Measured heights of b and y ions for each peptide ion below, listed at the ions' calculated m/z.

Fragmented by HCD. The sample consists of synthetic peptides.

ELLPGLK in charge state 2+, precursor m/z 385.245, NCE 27
(414.271 10000) = y4
(527.355 1846) = y5
(317.218 1243) = y3
(207.639 1003) = y4++
(243.134 515) = b2
(264.181 449) = y5++
(147.113 423) = y1
(260.197 372) = y2
(640.439 162) = y6
(356.218 14) = b3

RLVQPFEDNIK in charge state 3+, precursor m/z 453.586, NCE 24
(497.319 10000) = b4
(431.719 9360) = y7++
(618.309 6465) = y5
(369.261 5967) = b3
(862.430 5015) = y7
(249.163 2522) = b4++
(765.378 1824) = y6
(489.267 1578) = y4
(147.113 1389) = y1
(270.192 1117) = b2
(297.690 1049) = b5++
(493.259 269) = b8++
(741.441 258) = b6
(374.240 229) = y3

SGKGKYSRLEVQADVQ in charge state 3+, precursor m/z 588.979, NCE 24
(809.931 10000) = b15++
(760.397 7856) = b14++
(147.076 7744) = y1
(810.939 2079) = y14++
(246.145 1360) = y2
(702.883 853) = b13++
(667.365 751) = b12++
(603.336 328) = b11++
(553.801 133) = b10++
(432.209 121) = y4
(361.172 113) = y3
(273.156 90) = b3
(458.272 62) = b5
(560.267 48) = y5
(1205.664 44) = b11
(330.177 41) = b4
(746.891 36) = y13++
(1106.595 26) = b10
(654.333 23) = y11++
(621.336 21) = b6
(1519.786 21) = b14
(659.336 21) = y6
(489.280 17) = b9++
(432.738 13) = b8++
(708.367 12) = b7
(145.061 9) = b2

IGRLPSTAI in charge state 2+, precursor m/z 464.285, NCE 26
(796.468 10000) = b8
(725.430 7949) = b7
(203.139 6006) = y2
(132.102 5352) = y1
(398.737 4521) = b8++
(814.478 2096) = y8
(624.383 1750) = b6
(363.219 1641) = b7++
(440.298 1376) = b4
(488.271 649) = y5
(327.214 464) = b3
(304.187 442) = y3
(537.351 435) = b5
(269.179 360) = b5++
(312.695 286) = b6++
(757.457 220) = y7
(407.743 199) = y8++

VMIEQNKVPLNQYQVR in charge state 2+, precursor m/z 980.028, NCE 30
(1017.548 10000) = y8
(942.508 3203) = b8
(1116.616 2494) = y9
(231.116 1018) = b2
(1358.754 805) = y11
(1244.711 784) = y10
(843.438 745) = b14++
(843.439 745) = b7
(808.431 522) = y13++
(864.973 504) = y14++
(715.344 453) = b6
(807.411 423) = y6
(344.200 387) = b3
(473.243 365) = b4
(175.119 359) = y1
(601.301 320) = b5
(565.309 286) = y4
(743.910 272) = y12++
(693.368 251) = y5
(1486.812 248) = y12
(402.246 247) = y3
(930.493 188) = y15++
(1615.855 179) = y13
(920.495 163) = y7
(274.187 133) = y2
(679.881 77) = y11++
(1152.645 54) = b10
(509.277 51) = y8++

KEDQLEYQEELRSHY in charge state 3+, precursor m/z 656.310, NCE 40
(933.442 10000) = y7
(675.357 8359) = y5
(182.081 7691) = y1
(1061.501 7389) = y8
(319.140 6703) = y2
(804.400 6496) = y6
(743.357 5988) = b6
(562.273 4670) = y4
(501.230 4415) = b4
(1224.564 4365) = y9
(614.314 4336) = b5
(258.145 3194) = b2
(1353.607 2885) = y10
(406.172 2787) = y3
(906.420 2239) = b7

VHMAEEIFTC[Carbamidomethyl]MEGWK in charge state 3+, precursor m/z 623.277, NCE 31
(697.297 10000) = b6
(911.375 7344) = y7
(1058.443 3391) = y8
(237.135 3215) = b2
(147.113 2974) = y1
(650.297 2925) = y5
(568.255 2559) = b5
(390.214 2551) = y3
(368.175 2234) = b3
(519.256 1783) = y4
(439.212 1132) = b4
(220.110 1021) = b4++
(957.450 999) = b8
(456.191 476) = y7++
(529.725 380) = y8++
(405.667 298) = y6++